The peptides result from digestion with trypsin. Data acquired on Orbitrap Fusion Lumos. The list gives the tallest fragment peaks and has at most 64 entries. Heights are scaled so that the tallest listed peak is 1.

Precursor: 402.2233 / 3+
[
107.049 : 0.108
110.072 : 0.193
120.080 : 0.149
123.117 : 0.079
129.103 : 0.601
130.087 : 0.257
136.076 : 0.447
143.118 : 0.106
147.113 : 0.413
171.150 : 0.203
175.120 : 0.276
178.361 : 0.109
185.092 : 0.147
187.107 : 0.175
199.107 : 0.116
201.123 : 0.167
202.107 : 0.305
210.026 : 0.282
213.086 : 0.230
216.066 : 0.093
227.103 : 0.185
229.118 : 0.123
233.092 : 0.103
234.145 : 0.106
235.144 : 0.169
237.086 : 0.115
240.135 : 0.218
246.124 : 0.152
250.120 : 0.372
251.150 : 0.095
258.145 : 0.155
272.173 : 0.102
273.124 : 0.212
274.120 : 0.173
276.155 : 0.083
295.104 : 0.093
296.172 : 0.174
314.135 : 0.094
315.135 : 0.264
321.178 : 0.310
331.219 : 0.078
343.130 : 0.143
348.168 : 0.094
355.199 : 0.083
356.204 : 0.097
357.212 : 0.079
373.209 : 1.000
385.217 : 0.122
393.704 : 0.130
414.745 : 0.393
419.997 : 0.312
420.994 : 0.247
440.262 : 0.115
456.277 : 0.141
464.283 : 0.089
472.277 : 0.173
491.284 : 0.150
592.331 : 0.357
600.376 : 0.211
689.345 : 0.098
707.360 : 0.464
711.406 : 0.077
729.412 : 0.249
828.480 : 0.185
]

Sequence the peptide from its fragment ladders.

The 3+ precursor ion, m/z 402.2233, has neutral mass 1203.648 Da.

For the y series, read from the C-terminus and start from water plus a proton (19.018):
y1 147.113: +128.095 = K
y2 276.155: +129.042 = E
y3 373.209: +97.054 = P
y4 472.277: +99.068 = V
y5 600.376: +128.099 = K
y6 729.412: +129.036 = E
y7 828.480: +99.068 = V
From the final y ion to the full peptide (MH+): 376.18 = an open gap

These steps get as far as {376.18}VEKVPEK, leaving the gaps open.

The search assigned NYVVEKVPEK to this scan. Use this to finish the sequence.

Gap 376.18 -> NYV (376.175)
Calculated mass 1203.650 Da; observed 1203.648 Da.

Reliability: confident
What each peak is: {"y1-H2O": 129.10, "y1-NH3": 130.09, "immonium Y": 136.08, "y1": 147.11, "y3++": 187.11, "a2": 250.12, "y2-H2O": 258.15, "y2": 276.16, "y3-H2O": 355.20, "y6-H2O++": 356.20, "int. VEK": 357.21, "y3": 373.21, "y7++": 414.75, "y8++": 464.28, "y4": 472.28, "y5": 600.38, "y6-H2O": 711.41, "y6": 729.41, "y7": 828.48}